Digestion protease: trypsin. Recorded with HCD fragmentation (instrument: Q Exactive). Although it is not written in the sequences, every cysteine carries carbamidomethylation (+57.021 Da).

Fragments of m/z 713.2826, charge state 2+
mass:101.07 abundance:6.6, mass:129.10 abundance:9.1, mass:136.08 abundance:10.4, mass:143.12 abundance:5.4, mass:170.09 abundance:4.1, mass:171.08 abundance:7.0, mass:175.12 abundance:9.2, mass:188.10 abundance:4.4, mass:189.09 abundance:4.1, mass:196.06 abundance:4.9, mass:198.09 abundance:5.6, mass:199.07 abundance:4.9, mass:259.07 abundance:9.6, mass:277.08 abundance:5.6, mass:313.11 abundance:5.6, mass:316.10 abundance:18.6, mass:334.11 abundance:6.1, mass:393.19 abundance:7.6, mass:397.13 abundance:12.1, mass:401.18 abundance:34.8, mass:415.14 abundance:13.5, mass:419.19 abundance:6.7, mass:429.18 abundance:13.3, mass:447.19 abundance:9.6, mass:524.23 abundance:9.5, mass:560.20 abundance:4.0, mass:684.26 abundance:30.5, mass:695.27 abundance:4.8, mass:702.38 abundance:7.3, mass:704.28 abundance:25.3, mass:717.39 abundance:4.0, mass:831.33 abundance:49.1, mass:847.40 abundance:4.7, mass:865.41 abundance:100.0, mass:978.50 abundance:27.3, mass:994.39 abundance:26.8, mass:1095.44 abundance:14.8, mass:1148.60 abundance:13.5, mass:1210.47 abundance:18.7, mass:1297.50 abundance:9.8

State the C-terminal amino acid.
R, that is, arginine.

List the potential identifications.
QSDTYFCMSMR, 0.99

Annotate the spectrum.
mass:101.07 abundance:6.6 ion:a1, mass:129.10 abundance:9.1 ion:unassigned, mass:136.08 abundance:10.4 ion:immonium Y, mass:143.12 abundance:5.4 ion:unassigned, mass:170.09 abundance:4.1 ion:unassigned, mass:171.08 abundance:7.0 ion:unassigned, mass:175.12 abundance:9.2 ion:y1, mass:188.10 abundance:4.4 ion:a2, mass:189.09 abundance:4.1 ion:unassigned, mass:196.06 abundance:4.9 ion:unassigned, mass:198.09 abundance:5.6 ion:b2-H2O, mass:199.07 abundance:4.9 ion:b2-NH3, mass:259.07 abundance:9.6 ion:unassigned, mass:277.08 abundance:5.6 ion:unassigned, mass:313.11 abundance:5.6 ion:b3-H2O, mass:316.10 abundance:18.6 ion:unassigned, mass:334.11 abundance:6.1 ion:unassigned, mass:393.19 abundance:7.6 ion:y3, mass:397.13 abundance:12.1 ion:unassigned, mass:401.18 abundance:34.8 ion:unassigned, mass:415.14 abundance:13.5 ion:b4-NH3, mass:419.19 abundance:6.7 ion:unassigned, mass:429.18 abundance:13.3 ion:unassigned, mass:447.19 abundance:9.6 ion:unassigned, mass:524.23 abundance:9.5 ion:y4, mass:560.20 abundance:4.0 ion:unassigned, mass:684.26 abundance:30.5 ion:y5, mass:695.27 abundance:4.8 ion:unassigned, mass:702.38 abundance:7.3 ion:unassigned, mass:704.28 abundance:25.3 ion:precursor-H2O 2+, mass:717.39 abundance:4.0 ion:unassigned, mass:831.33 abundance:49.1 ion:y6, mass:847.40 abundance:4.7 ion:unassigned, mass:865.41 abundance:100.0 ion:unassigned, mass:978.50 abundance:27.3 ion:unassigned, mass:994.39 abundance:26.8 ion:y7, mass:1095.44 abundance:14.8 ion:y8, mass:1148.60 abundance:13.5 ion:unassigned, mass:1210.47 abundance:18.7 ion:y9, mass:1297.50 abundance:9.8 ion:y10

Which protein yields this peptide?
Peptidyl-glycine alpha-amidating monooxygenase (PAM, P19021), residues 70 to 80.

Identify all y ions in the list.
y1, y3, y4, y5, y6, y7, y8, y9 and y10.

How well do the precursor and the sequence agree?
Against the calculated m/z of 713.2834, the error is -1.2 ppm.